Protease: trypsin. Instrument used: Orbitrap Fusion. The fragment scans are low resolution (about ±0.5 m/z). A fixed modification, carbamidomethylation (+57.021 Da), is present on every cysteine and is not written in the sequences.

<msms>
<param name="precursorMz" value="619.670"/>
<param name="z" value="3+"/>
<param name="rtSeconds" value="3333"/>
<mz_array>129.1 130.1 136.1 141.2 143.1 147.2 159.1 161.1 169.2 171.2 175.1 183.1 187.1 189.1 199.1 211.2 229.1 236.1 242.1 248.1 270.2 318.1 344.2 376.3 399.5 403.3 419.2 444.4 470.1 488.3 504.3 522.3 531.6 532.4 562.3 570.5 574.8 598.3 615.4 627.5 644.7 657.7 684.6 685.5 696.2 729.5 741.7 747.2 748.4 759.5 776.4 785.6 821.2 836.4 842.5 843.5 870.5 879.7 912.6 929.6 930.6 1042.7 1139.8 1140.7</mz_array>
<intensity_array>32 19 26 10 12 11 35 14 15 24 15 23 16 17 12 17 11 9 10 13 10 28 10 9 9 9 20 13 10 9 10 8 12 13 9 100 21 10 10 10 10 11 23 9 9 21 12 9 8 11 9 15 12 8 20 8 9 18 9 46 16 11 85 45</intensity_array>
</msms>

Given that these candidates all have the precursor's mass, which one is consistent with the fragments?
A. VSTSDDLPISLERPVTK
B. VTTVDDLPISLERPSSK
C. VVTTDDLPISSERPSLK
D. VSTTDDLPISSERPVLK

Best fit: A
Looking at matched b and y ions, we get 15 for A, 3 for B, 5 for C and 8 for D.

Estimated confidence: near certain, 99%
Identified fragments: y1-H2O (129.1) | y1 (147.2) | a2 (159.1) | b2-H2O (169.2) | b2 (187.1) | y2 (248.1) | b3-H2O (270.2) | y4 (444.4) | y10^2+ (570.5) | y12^2+ (684.6) | y6 (729.5) | y14^2+ (785.6) | y7 (842.5) | y7 M+1 (843.5) | y16^2+ (879.7) | y8-NH3 (912.6) | y8 (929.6) | y8 M+1 (930.6) | y9 (1042.7) | y10 (1139.8) | y10 M+1 (1140.7)